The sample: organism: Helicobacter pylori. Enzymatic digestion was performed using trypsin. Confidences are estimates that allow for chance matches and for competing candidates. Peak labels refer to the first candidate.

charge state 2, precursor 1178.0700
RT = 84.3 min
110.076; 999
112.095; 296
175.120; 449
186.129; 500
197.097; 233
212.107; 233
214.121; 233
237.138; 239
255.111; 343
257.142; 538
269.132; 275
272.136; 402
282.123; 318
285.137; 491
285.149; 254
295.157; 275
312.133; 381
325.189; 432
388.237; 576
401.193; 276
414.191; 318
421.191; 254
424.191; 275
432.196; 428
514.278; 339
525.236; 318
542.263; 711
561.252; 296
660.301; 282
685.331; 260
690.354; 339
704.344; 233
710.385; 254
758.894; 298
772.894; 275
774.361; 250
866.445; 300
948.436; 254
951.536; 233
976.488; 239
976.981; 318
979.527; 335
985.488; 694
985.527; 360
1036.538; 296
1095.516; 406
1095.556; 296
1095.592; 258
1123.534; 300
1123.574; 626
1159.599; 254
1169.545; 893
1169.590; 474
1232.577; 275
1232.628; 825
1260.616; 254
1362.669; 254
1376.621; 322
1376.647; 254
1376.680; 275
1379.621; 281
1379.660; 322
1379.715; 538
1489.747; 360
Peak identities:
1232.63 a12
542.26 b5
1123.57 b11
388.24 y3
186.13 a2
1169.59 p-NH3(2+)
175.12 y1
325.19 int(PVQ)
432.20 int(FHF)
272.14 y2-NH3
985.53 y16(2+)
1489.75 y12
514.28 a5
979.53 b9
282.12 int(GSH)
525.24 b5-NH3
976.98 y16-NH3(2+)
866.45 b8
561.25 int(HFFE)
1036.54 b10
1095.56 y8
660.30 y10(2+)
424.19 int(FFE)
772.89 b14(2+)
1232.58 y9
1095.59 a11
948.44 y7
1260.62 b12
1376.65 y11
976.49 y16-H2O(2+)
197.10 b2-NH3
214.12 b2
704.34 b13(2+)
951.54 a9
Suggested sequence: NVGDRPVQIGSHFHFFEVNR 99%
Mods: none
Formula: C106H155N33O29
Monoisotopic mass: 2354.1668 Da
Precursor error: -17.6 ppm
Bond coverage: 12 of 19
Source protein: Urease subunit alpha (ureA, P14916)
Position in protein: 133-152
Organism: Helicobacter pylori
Precursor neutral mass: 2354.125 Da
Order taken from the database: N1-V2, G3-D4, P6-Q8, F15-E17, V18-N19